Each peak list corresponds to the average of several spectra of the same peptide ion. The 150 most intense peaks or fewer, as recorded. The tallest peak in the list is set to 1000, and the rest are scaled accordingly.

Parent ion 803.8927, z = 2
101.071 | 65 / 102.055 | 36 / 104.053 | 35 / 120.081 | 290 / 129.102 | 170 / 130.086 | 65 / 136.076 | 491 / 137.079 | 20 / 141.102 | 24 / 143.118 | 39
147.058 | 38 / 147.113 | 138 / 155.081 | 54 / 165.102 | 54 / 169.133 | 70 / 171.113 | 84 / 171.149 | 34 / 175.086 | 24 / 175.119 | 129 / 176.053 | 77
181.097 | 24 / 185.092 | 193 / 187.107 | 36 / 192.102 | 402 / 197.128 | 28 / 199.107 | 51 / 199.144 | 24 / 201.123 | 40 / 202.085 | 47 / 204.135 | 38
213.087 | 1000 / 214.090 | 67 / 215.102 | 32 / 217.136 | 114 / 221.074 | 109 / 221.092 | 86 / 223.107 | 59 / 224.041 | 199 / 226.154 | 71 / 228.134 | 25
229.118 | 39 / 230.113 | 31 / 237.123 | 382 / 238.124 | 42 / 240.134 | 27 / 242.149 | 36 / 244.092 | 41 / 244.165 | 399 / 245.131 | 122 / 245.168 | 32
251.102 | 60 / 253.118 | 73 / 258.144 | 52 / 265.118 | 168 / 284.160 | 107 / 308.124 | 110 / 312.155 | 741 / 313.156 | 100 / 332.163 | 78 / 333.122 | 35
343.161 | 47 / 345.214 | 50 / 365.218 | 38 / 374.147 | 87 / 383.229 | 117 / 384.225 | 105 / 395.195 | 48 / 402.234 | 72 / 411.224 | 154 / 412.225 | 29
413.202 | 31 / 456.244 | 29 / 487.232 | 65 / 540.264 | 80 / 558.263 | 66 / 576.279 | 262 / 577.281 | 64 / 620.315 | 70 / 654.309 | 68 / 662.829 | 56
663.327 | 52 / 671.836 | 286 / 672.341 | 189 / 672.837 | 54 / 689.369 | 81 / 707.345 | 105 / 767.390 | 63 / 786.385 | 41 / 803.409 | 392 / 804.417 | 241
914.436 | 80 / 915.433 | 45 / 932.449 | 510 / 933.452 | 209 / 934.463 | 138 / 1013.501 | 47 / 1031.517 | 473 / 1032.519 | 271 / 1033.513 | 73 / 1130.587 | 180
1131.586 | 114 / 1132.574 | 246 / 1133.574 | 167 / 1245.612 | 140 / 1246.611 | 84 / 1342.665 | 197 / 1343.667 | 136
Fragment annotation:
147.11,y1 +K
244.17,y2 +P
345.21,y3 +T
402.23,y4 +G
689.37,y6 +IC[+71.0371]
932.45,y8 +EN
1130.59,y10 +VV
1245.61,y11 +D
1342.67,y12 +P
671.84,y12++
265.12,b2 +YT
129.10,y1-H2O
130.09,y1-NH3
226.15,y2-H2O
384.23,y4-H2O
914.44,y8-H2O
662.83,y12-H2O++
1013.50,b9-H2O
237.12,a2
312.16,internal PDV
333.12,internal C[+71.0371]GT
343.16,internal VEN
411.22,internal PDVV
413.20,internal TPDV
456.24,internal VENI
540.26,internal PDVVE
654.31,internal PDVVEN
102.06,immonium E
136.08,immonium Y
137.08,immonium Y isotope
238.12,a2 isotope
245.17,y2 isotope
313.16,internal PDV isotope
412.23,internal PDVV isotope
663.33,y12-H2O++ isotope
672.34,y12++ isotope
672.84,y12++ 2nd isotope
915.43,y8-H2O isotope
933.45,y8 isotope
934.46,y8 2nd isotope
1131.59,y10 isotope
1246.61,y11 isotope
1343.67,y12 isotope
Proposed peptide: YTPDVVENIC[+71.0371]GTPK 0.99
Modified residues: propionamide on C10; Formula: C70H111N17O24S; Explained intensity: 46%; Stretches of unproven order: Y1-T2, E7-N8, I9-C10

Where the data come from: The sample analysed here came from Escherichia coli. The spectra were recorded with HCD fragmentation.